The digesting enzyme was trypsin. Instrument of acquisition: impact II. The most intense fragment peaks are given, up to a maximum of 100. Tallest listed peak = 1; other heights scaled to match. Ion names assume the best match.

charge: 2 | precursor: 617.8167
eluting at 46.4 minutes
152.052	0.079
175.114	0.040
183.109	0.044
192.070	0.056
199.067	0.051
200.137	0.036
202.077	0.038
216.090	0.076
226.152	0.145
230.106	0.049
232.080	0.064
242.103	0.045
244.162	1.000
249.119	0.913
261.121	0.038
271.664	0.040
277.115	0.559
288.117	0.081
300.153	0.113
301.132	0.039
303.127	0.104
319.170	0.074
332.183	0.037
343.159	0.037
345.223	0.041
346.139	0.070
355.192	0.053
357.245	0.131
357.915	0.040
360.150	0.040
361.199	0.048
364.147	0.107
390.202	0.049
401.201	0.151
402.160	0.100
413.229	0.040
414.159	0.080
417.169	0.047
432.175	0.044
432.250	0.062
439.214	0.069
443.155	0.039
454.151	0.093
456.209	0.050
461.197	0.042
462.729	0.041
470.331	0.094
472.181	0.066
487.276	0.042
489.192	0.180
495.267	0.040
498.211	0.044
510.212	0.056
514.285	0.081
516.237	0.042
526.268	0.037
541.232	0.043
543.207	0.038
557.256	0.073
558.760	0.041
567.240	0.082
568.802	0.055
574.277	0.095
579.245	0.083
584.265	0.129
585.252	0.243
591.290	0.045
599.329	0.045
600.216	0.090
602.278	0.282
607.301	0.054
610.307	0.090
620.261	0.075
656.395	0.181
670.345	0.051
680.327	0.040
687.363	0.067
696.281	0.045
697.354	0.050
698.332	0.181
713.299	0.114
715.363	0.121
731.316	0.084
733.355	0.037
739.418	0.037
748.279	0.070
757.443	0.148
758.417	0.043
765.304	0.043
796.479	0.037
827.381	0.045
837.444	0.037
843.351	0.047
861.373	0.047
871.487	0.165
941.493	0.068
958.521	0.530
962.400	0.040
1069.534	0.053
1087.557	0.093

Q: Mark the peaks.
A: 244.162 is y(2) +PK | 357.245 is y(3) +I | 470.331 is y(4) +L | 656.395 is y(6) +GE | 757.443 is y(7) +T | 871.487 is y(8) +N | 958.521 is y(9) +S | 1087.557 is y(10) +E | 277.115 is b(2) +FE | 364.147 is b(3) +S | 579.245 is b(5) +NT | 765.304 is b(7) +GE | 226.152 is y(2)-H2O | 941.493 is y(9)-NH3 | 1069.534 is y(10)-H2O | 346.139 is b(3)-H2O | 748.279 is b(7)-NH3 | 861.373 is b(8)-NH3 | 249.119 is a(2) | 288.117 is internal TGE | 300.153 is internal GEL | 303.127 is internal SNT | 360.150 is internal SNTG | 401.201 is internal TGEL | 402.160 is internal NTGE

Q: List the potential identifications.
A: FESNTGELIPK
Certainty: very strong, 99%